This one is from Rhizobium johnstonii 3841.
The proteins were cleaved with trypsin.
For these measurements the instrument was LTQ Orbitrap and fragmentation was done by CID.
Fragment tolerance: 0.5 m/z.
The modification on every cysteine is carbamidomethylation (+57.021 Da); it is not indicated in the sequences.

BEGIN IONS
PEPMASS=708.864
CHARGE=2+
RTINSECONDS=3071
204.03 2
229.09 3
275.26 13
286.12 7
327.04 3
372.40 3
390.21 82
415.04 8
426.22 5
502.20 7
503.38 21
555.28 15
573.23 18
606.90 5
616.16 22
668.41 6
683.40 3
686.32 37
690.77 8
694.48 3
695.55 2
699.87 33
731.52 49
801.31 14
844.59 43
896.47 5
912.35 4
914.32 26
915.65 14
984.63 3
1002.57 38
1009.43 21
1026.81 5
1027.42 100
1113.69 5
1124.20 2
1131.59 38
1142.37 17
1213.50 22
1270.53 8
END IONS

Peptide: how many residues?
14 residues long.

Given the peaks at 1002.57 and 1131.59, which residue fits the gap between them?
The two peaks differ by 129.02; this matches glutamate (E), residue mass 129.04.

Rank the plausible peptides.
  DAVESALDLLDAGK (99%)

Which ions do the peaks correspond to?
y2: 204.03
y3: 275.26
y4: 390.21
y5: 503.38
y7: 731.52
y8: 844.59
y9: 915.65
y10: 1002.57
y11: 1131.59
b3: 286.12
b4: 415.04
b5: 502.20
b6: 573.23
b7: 686.32
b8: 801.31
b9: 914.32
b10: 1027.42
b11: 1142.37
b12: 1213.50
b13: 1270.53
y10-H2O: 984.63
y11-H2O: 1113.69
y12-H2O++: 606.90
b6-H2O: 555.28
b7-H2O: 668.41
b9-H2O: 896.47
b10-H2O: 1009.43
y6 or y12++: 616.16
prec-H2O++: 699.87

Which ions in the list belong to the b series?
b3, b4, b5, b6, b7, b8, b9, b10, b11, b12 and b13.